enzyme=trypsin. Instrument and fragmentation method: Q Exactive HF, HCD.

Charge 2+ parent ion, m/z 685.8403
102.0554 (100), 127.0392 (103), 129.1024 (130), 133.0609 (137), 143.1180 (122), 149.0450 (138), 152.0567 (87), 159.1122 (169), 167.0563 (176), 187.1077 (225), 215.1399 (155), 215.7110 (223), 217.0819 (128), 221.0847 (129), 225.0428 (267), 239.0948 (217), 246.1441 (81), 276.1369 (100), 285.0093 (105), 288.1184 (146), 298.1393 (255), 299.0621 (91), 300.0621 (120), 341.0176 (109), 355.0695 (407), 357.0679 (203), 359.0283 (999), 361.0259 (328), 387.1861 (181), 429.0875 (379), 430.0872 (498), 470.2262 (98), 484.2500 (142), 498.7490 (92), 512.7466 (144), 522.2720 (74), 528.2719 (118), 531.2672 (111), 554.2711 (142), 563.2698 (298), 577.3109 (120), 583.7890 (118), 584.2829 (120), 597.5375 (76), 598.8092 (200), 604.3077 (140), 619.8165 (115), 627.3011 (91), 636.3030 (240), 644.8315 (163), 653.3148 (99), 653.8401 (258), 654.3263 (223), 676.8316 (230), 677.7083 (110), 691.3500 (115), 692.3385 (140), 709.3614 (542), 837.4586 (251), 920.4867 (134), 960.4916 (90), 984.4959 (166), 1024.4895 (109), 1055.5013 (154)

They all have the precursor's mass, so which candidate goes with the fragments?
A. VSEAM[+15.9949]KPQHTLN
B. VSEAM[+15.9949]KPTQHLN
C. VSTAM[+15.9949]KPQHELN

A

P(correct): 99%
Interpreted peaks: imm(E) = 102.06, y1 = 133.06, a2 = 159.11, b2 = 187.11, y2 = 246.14, internal SEA = 288.12, b3-18 = 298.14, b4 = 387.19, b5-64 = 470.23, y4 = 484.25, b9^2+ = 512.75, y9^2+ = 528.27, b10-18^2+ = 554.27, b10^2+ = 563.27, internal PQHTL = 577.31, y10-18^2+ = 583.79, y10-17^2+ = 584.28, y11-64^2+ = 604.31, b11^2+ = 619.82, y11-18^2+ = 627.30, y11^2+ = 636.30, precursor-64^2+ = 653.84, precursor-18^2+ = 676.83, y6-18 = 691.35, y6-17 = 692.34, y6 = 709.36, y7 = 837.46, b9-64 = 960.49, y8 = 984.50, b9 = 1024.49